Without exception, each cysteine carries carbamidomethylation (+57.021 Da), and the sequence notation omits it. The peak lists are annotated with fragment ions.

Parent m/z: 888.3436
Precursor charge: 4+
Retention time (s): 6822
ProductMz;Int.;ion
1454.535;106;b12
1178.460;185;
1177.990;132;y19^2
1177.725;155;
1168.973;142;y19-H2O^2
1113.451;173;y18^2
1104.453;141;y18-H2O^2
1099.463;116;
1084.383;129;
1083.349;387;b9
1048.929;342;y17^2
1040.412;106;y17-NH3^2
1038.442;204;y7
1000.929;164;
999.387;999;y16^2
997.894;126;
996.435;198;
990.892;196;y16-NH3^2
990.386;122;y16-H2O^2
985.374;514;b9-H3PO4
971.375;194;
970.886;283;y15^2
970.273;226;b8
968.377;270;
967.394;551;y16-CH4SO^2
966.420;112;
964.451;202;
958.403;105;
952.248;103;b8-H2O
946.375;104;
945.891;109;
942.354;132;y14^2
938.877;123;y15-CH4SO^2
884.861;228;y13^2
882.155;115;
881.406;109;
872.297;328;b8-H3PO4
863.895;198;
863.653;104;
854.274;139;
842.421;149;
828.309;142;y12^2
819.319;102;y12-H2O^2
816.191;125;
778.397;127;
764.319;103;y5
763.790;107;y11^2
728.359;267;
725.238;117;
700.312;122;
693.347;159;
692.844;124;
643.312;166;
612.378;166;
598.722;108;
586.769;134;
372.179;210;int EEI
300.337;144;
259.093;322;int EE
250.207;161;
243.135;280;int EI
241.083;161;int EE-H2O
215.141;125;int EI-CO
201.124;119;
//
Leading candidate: EDNS(ph)EGEEILEEVGGDLEEEDDHHM(ox)EFCR(+6) 90%
PTMs: phosphorylation on S4, oxidation on M25 and a heavy SILAC label on R29
Monoisotopic mass: 3549.3441 Da
Mass error: +0.3 ppm
Protein: Chromodomain-helicase-DNA-binding protein 4 (CHD4, Q14839)
Observed mass: 3549.345 Da
Residues whose order the peaks leave open: E1-E8, E19-D22, M25-R29

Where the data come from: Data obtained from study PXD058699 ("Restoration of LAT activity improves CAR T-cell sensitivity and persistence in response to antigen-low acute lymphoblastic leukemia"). This one is from Homo sapiens. Experimental condition: strain: Jurkat (CD22BBz CAR clone) co-incubated with NALM6; material: cells; time: 15 min co-incubation; extract: phosphopeptides (TiO2 and Fe-NTA enrichment); fraction: high pH fraction 6. Proteolytic enzyme: trypsin. MS2 spectra: HCD, acquired on Q Exactive HF-X.